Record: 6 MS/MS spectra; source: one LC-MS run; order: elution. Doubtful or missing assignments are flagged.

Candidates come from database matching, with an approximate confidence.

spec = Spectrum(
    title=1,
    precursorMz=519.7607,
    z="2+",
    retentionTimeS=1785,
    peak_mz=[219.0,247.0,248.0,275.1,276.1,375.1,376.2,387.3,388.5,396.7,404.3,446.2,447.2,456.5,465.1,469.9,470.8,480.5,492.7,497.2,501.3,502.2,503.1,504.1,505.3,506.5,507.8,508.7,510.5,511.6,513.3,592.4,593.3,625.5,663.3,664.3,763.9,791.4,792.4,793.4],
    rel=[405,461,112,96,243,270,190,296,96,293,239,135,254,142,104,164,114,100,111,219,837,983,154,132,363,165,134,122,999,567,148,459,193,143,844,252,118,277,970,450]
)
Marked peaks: y2 at 276.1, y3 at 404.3, y4 at 505.3, y5 at 592.4, y6 at 663.3, y7 at 792.4, y7^2 at 396.7, b2 at 247.0, b4 at 447.2, a2 at 219.0, precursor-H2O^2 at 510.5, y5 isotope at 593.3, y6 isotope at 664.3, y7 isotope at 793.4
Possible identities:
* VFQ[Deamidated]ASTQTR (prob. 0.95)

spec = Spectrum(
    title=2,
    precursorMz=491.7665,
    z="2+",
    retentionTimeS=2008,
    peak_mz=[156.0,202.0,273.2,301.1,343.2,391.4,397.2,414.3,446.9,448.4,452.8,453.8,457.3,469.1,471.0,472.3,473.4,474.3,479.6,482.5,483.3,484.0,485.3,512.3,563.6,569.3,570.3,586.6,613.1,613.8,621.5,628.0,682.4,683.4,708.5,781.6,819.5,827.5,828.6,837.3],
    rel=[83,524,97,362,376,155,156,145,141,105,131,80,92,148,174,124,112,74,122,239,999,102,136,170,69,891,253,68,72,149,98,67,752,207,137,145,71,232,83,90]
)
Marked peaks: y1 at 156.0, y3 at 397.2, y4 at 512.3, y5 at 569.3, y6 at 682.4, y7 at 781.6, y7^2 at 391.4, y8^2 at 448.4, b2 at 202.0, b3 at 301.1, b4 at 414.3, b6 at 586.6, b8 at 827.5, a3 at 273.2, precursor-H2O^2 at 483.3, y5 isotope at 570.3, y6 isotope at 683.4, b8 isotope at 828.6
Possible identities:
* SNVLGDKLH (prob. 0.99)

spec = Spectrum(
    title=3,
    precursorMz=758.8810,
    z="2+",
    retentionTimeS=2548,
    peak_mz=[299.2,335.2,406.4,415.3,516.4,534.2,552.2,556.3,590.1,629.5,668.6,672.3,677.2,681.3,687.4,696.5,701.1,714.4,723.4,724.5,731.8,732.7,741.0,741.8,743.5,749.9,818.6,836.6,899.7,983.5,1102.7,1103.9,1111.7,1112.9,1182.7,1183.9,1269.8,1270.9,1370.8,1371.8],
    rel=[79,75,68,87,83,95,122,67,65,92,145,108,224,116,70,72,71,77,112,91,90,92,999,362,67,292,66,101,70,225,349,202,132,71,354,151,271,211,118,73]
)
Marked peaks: y3 at 335.2, y4 at 406.4, y5 at 534.2, y6 at 681.3, y10 at 1102.7, y10^2 at 552.2, b4 at 415.3, b8 at 836.6, b9 at 983.5, b10 at 1111.7, b10^2 at 556.3, b11 at 1182.7, b12 at 1269.8, b13 at 1370.8, y5-H2O at 516.4, b8-H2O at 818.6, precursor-H2O^2 at 749.9, y10 isotope at 1103.9, b10 isotope at 1112.9, b11 isotope at 1183.9, b12 isotope at 1270.9, b13 isotope at 1371.8
Possible identities:
* IGDEPPKVFQASTQ (prob. 0.99)

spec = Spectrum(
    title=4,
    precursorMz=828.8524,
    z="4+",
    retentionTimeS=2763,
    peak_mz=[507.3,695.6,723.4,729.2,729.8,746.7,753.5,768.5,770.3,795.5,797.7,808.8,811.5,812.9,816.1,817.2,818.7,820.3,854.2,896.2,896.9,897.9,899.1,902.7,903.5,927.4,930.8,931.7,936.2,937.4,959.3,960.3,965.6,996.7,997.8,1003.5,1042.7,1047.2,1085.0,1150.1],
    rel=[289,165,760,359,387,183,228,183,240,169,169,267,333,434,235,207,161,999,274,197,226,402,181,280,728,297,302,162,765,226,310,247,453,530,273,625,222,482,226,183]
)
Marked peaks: y4 at 507.3, y6 at 753.5, y8 at 996.7, b14^2 at 768.5, b19^2 at 1042.7, b19^3 at 695.6, b20^3 at 729.2, b17-H2O^2 at 896.2, y8 isotope at 997.8
Possible identities:
* RGHNDGEDSLTHTDVSSFQTMDQM[Oxidation]VSNMR selected as M+1 (prob. 0.30)
* RGHN[Deamidated]DGEDSLTHTDVSSFQTMDQM[Oxidation]VSNMR (prob. 0.15)
* RGHNDGEDSLTHTDVSSFQ[Deamidated]TMDQM[Oxidation]VSNMR (prob. 0.05)
* none of these (prob. 0.50)

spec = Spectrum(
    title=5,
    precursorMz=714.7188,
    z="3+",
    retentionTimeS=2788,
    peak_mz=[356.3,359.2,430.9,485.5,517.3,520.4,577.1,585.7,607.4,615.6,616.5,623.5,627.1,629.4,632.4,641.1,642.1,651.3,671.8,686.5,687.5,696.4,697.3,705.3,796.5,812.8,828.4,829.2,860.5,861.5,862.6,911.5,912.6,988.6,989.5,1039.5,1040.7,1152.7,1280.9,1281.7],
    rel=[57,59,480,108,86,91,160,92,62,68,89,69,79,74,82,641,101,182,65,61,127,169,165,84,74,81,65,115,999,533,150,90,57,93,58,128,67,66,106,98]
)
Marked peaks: y4 at 517.3, y5 at 616.5, y7 at 860.5, y7^2 at 430.9, y8 at 988.6, y10^2 at 615.6, y14^2 at 828.4, b3 at 356.3, b8 at 911.5, b9 at 1039.5, b9^2 at 520.4, b10 at 1152.7, b10^2 at 577.1, b11^2 at 641.1, b14^2 at 812.8, y7 isotope at 861.5, b8 isotope at 912.6, y8 isotope at 989.5, b9 isotope at 1040.7
Possible identities:
* VKQEPTDIQLQPM[Oxidation]VTQLR selected as M+2 (prob. 0.75)
* VKQEPTDIQLQP[Oxidation]MVTQLR selected as M+2 (prob. 0.25)
The doubt is over which residue is modified.

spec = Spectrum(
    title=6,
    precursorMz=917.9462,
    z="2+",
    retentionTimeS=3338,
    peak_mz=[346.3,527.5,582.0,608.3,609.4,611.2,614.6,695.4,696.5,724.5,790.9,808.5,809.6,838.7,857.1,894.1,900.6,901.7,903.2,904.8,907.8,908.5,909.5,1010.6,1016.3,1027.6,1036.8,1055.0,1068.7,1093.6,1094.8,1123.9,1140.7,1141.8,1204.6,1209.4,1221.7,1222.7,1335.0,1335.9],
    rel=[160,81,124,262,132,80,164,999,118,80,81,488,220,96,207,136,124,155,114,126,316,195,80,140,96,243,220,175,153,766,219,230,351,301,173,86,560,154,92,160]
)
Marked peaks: y3 at 346.3, y5 at 608.3, y6 at 695.4, y7 at 808.5, y8 at 907.8, y10 at 1093.6, y11 at 1221.7, y11^2 at 611.2, b10 at 1027.6, b11 at 1140.7, y11-NH3 at 1204.6, b7-H2O at 724.5, b10-NH3 at 1010.6, y5 isotope at 609.4, y6 isotope at 696.5, y7 isotope at 809.6, b11 isotope at 1141.8, y11 isotope at 1222.7
Possible identities:
* GNLSEIQGEVLSFDGNR (prob. 0.99)

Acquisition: Organism: Homo sapiens. enzyme=trypsin. Spectra were recorded on LTQ Orbitrap Velos using CID fragmentation. Fragments were measured at unit resolution, so match them within 0.5 m/z.